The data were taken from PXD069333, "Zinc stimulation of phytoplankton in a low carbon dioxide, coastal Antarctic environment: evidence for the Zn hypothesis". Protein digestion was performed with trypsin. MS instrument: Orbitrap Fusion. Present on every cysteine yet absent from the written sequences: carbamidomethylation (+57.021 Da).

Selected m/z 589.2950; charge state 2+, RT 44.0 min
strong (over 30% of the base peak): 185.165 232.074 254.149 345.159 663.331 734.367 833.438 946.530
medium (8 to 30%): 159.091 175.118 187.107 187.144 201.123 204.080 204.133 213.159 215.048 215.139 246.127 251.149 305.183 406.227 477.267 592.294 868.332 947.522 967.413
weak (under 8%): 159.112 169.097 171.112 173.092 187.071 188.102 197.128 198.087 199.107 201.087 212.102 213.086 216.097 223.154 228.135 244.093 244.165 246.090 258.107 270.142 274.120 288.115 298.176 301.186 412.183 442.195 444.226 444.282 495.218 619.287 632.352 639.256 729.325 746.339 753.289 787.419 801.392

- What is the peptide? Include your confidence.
  ACLVAADATTGK, fairly confident

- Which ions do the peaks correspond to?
  204.133 y2
305.183 y3
406.227 y4
477.267 y5
592.294 y6
663.331 y7
734.367 y8
833.438 y9
946.530 y10
232.074 b2
345.159 b3
444.226 b4
187.107 y2-NH3
204.080 a2
171.112 int. VA
173.092 int. AT
185.165 int. LV-CO
187.071 int. AD
213.159 int. LV
246.127 int. CL-CO
258.107 int. AAD
274.120 int. CL

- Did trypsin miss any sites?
  There are none.